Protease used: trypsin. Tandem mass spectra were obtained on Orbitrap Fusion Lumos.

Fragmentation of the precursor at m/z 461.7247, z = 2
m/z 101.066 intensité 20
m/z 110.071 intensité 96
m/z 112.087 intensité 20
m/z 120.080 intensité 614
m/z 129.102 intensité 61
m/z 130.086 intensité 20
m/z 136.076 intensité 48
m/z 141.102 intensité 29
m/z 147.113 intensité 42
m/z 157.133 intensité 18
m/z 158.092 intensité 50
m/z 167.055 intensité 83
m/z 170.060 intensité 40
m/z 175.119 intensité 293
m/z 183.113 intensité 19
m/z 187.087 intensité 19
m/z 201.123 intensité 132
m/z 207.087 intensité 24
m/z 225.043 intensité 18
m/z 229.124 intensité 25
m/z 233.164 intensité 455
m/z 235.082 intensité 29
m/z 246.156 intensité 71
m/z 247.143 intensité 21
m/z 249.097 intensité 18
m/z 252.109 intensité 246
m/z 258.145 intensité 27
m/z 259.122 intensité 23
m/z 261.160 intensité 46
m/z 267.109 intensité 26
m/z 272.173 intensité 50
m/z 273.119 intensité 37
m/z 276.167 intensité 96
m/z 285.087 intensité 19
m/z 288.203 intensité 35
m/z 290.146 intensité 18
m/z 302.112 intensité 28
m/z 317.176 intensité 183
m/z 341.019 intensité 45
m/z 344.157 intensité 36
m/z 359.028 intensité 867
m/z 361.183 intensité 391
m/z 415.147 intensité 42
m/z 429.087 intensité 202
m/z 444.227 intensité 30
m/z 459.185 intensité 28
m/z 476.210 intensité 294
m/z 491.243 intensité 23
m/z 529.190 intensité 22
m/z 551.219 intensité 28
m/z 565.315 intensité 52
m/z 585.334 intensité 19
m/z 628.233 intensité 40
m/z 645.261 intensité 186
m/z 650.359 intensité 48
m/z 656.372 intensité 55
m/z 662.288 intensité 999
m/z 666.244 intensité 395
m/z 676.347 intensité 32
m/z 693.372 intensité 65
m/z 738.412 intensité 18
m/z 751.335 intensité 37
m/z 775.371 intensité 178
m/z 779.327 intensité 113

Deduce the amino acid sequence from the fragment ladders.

The precursor sits at m/z 461.7247 with charge 2+, so the neutral mass is 921.435 Da.

Beginning at water plus a proton (19.018), read the y ions from the C-terminus:
y1 175.119: +156.101 = R
y2 290.146: +115.027 = D
y3 361.183: +71.037 = A
y4 476.210: +115.027 = D
y5 662.288: +186.078 = W
y6 775.371: +113.083 = L/I
Delta mass, final y ion to intact peptide (MH+): 147.07 = F

FLWDADR is the matched peptide, and its calculated mass is 921.434 Da. The ladders do not distinguish L from I.

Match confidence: confident, 99%
Fragment matches: 662.288: y5, 120.080: Imm-F, 233.164: a2, 361.183: y3, 476.210: y4, 175.119: y1, 645.261: y5-NH3, 775.371: y6, 158.092: y1-NH3, 261.160: b2, 273.119: y2-NH3, 344.157: y3-NH3, 459.185: y4-NH3, 302.112: int. WD, 112.087: Imm-R-NH3, 290.146: y2